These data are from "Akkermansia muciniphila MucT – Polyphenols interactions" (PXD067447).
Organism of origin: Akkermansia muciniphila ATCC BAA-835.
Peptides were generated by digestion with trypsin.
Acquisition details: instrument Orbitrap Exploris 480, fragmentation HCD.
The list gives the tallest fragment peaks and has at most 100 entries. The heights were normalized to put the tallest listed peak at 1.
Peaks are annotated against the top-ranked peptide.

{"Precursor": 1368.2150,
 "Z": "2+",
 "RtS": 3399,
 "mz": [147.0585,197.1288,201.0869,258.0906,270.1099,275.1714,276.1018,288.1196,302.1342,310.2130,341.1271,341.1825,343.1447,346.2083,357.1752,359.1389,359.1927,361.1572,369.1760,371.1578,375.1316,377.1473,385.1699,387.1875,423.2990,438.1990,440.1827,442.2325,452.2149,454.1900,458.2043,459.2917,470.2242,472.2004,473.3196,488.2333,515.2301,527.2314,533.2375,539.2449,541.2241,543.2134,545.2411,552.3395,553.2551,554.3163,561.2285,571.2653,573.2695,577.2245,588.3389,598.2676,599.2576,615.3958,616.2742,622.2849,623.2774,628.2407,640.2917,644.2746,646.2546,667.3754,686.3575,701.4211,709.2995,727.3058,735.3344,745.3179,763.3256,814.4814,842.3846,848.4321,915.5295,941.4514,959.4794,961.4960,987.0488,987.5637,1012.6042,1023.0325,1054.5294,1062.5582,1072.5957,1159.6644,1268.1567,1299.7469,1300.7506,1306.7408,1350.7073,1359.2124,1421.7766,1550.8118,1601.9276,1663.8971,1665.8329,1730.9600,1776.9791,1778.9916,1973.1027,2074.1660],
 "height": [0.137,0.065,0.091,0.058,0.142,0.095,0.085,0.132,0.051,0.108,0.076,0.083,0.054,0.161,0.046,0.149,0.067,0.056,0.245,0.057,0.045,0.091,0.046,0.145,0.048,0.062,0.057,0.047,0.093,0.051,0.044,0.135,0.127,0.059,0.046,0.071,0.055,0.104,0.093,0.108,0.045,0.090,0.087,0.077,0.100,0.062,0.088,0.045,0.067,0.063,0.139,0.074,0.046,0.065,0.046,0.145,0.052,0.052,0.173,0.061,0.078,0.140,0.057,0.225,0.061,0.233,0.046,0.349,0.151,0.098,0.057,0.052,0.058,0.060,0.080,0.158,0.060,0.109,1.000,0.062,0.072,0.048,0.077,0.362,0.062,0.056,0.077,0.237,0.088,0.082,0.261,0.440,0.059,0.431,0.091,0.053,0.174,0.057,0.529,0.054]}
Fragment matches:
* 1012.6042 = y10
* 1973.1027 = y18
* 1550.8118 = y14
* 1663.8971 = y15
* 1159.6644 = y11
* 745.3179 = b7-H2O
* 1421.7766 = y13
* 369.1760 = b4-H2O
* 1306.7408 = y12
* 701.4211 = y7
* 1776.9791 = y16
* 346.2083 = y4
* 763.3256 = b7
* 359.1389 = C(pam)TT-H2O internal
* 387.1875 = b4
* 270.1099 = b3-H2O
* 588.3389 = y6
* 459.2917 = y5
* 288.1196 = b3
* 310.2130 = PVI internal
* 275.1714 = y3
* 533.2375 = a5
* 201.0869 = b2
* 377.1473 = C(pam)TT internal
* 561.2285 = b5
* 276.1018 = C(pam)T internal
* 1359.2124 = prec-H2O++
* 552.3395 = PVIIE internal
* 1054.5294 = b10-H2O
* 359.1927 = a4
* 197.1288 = PV internal
* 554.3163 = PTILE internal
* 644.2746 = b6-H2O
* 941.4514 = b9-H2O
* 987.0488 = y18++
* 258.0906 = C(pam)T-H2O internal
* 361.1572 = SVC(pam) internal
* 2074.1660 = y19
* 343.1447 = SVC(pam)-H2O internal
* 423.2990 = PVII internal
* 735.3344 = a7
Rank 1: AESVC(pam)TTPVIIEDFFPTILEIAGAK
ID confidence: 90%
Could also be: none found
Modifications: propionamide on C5
Calculated monoisotopic mass: 2734.4139 Da
Explained intensity: 61%
Cleavages seen: 18 of 24
Protein match: Sulfatase (Amuc_1755, B2UML7)